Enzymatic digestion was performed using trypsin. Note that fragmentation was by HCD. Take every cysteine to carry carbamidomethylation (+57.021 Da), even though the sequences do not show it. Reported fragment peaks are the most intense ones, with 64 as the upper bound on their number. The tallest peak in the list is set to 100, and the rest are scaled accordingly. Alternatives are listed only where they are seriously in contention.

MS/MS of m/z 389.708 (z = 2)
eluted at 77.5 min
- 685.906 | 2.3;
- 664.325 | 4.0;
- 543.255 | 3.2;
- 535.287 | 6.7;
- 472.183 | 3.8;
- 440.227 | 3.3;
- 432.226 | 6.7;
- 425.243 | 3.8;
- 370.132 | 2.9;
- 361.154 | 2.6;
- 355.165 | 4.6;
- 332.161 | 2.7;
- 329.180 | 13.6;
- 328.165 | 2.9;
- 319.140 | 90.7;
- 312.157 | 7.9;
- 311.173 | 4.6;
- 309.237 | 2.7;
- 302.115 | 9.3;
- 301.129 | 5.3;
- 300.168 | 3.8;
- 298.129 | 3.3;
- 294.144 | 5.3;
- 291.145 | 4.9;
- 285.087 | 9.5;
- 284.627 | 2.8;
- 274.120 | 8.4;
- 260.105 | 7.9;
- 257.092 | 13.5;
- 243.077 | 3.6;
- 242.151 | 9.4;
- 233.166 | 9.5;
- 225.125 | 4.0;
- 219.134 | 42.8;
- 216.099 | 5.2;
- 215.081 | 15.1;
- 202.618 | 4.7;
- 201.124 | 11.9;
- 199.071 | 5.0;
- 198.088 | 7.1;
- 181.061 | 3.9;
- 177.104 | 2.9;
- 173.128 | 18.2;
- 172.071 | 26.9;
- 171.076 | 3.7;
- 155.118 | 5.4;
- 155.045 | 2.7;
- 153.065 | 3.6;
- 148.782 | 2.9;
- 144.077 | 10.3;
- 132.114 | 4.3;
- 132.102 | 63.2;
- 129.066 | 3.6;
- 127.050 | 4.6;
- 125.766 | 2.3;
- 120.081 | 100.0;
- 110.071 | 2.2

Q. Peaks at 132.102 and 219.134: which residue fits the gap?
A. Observed 87.032, residue mass 87.032, matched to serine (S).

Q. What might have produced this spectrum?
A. NGFIQSL (probable, 95%)

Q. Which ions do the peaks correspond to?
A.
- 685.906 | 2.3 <?>;
- 664.325 | 4.0 <?>;
- 543.255 | 3.2 <b5-NH3>;
- 535.287 | 6.7 <?>;
- 472.183 | 3.8 <?>;
- 440.227 | 3.3 <?>;
- 432.226 | 6.7 <b4>;
- 425.243 | 3.8 <?>;
- 370.132 | 2.9 <?>;
- 361.154 | 2.6 <?>;
- 355.165 | 4.6 <?>;
- 332.161 | 2.7 <?>;
- 329.180 | 13.6 <y3-H2O>;
- 328.165 | 2.9 <?>;
- 319.140 | 90.7 <b3>;
- 312.157 | 7.9 <?>;
- 311.173 | 4.6 <?>;
- 309.237 | 2.7 <?>;
- 302.115 | 9.3 <b3-NH3>;
- 301.129 | 5.3 <b3-H2O>;
- 300.168 | 3.8 <?>;
- 298.129 | 3.3 <?>;
- 294.144 | 5.3 <?>;
- 291.145 | 4.9 <a3>;
- 285.087 | 9.5 <?>;
- 284.627 | 2.8 <?>;
- 274.120 | 8.4 <?>;
- 260.105 | 7.9 <?>;
- 257.092 | 13.5 <?>;
- 243.077 | 3.6 <?>;
- 242.151 | 9.4 <int. IQ>;
- 233.166 | 9.5 <?>;
- 225.125 | 4.0 <?>;
- 219.134 | 42.8 <y2>;
- 216.099 | 5.2 <int. QS>;
- 215.081 | 15.1 <?>;
- 202.618 | 4.7 <?>;
- 201.124 | 11.9 <y2-H2O>;
- 199.071 | 5.0 <?>;
- 198.088 | 7.1 <int. QS-H2O>;
- 181.061 | 3.9 <?>;
- 177.104 | 2.9 <?>;
- 173.128 | 18.2 <?>;
- 172.071 | 26.9 <b2>;
- 171.076 | 3.7 <?>;
- 155.118 | 5.4 <?>;
- 155.045 | 2.7 <b2-NH3>;
- 153.065 | 3.6 <?>;
- 148.782 | 2.9 <?>;
- 144.077 | 10.3 <a2>;
- 132.114 | 4.3 <?>;
- 132.102 | 63.2 <y1>;
- 129.066 | 3.6 <?>;
- 127.050 | 4.6 <?>;
- 125.766 | 2.3 <?>;
- 120.081 | 100.0 <Imm-F>;
- 110.071 | 2.2 <?>

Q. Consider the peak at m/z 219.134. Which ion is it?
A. The ion y2 accounts for m/z 219.134: the last 2 residues (SL), charge 1+.

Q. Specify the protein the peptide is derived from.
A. Immunoglobulin G-binding protein A (spa, P38507, Staphylococcus aureus), residues 62 to 68.

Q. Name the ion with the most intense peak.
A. At m/z 120.081 the ion is Imm-F, which denotes the immonium ion of phenylalanine.